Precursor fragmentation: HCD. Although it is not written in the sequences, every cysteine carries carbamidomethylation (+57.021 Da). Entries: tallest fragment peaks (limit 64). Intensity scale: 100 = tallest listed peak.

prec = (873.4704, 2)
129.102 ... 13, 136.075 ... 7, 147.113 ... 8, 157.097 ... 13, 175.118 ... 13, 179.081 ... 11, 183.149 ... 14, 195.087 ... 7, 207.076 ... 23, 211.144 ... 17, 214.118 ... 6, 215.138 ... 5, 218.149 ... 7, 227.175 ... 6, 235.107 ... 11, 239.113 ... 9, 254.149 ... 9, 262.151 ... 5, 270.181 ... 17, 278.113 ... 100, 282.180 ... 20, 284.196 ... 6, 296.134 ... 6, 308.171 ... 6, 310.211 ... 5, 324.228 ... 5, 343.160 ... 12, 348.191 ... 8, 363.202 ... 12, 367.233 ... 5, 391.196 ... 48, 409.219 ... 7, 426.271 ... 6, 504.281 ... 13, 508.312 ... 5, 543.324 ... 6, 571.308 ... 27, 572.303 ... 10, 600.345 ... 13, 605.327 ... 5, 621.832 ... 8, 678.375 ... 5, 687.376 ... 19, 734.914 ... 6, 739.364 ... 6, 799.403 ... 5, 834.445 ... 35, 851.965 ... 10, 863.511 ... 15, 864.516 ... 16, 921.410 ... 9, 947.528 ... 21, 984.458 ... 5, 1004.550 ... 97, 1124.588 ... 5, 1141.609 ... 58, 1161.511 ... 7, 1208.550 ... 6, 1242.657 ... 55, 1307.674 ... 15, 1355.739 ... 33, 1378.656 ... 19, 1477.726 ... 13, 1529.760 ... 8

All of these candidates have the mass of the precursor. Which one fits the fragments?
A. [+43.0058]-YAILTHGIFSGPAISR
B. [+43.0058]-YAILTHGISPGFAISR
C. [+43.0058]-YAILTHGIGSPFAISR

Candidate A. Matching b and y ions: 21 for A, 18 for B and 18 for C.

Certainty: confident
Fragment annotation: 175.12 (y1) | 262.15 (y2) | 543.32 (y5) | 600.35 (y6) | 687.38 (y7) | 834.45 (y8) | 947.53 (y9) | 1004.55 (y10) | 1141.61 (y11) | 571.31 (y11^2) | 1242.66 (y12) | 621.83 (y12^2) | 1355.74 (y13) | 678.38 (y13^2) | 734.91 (y14^2) | 207.08 (b1) | 278.11 (b2) | 391.20 (b3) | 504.28 (b4) | 605.33 (b5) | 799.40 (b7) | 1124.59 (y11-NH3) | 179.08 (a1) | 363.20 (a3) | 195.09 (int. HG) | 215.14 (int. LT) | 227.18 (int. IL) | 235.11 (int. FS) | 239.11 (int. TH) | 282.18 (int. PAI) | 296.13 (int. THG) | 308.17 (int. HGI) | 348.19 (int. IFS) | 409.22 (int. LTHG) | 136.08 (imm. Y)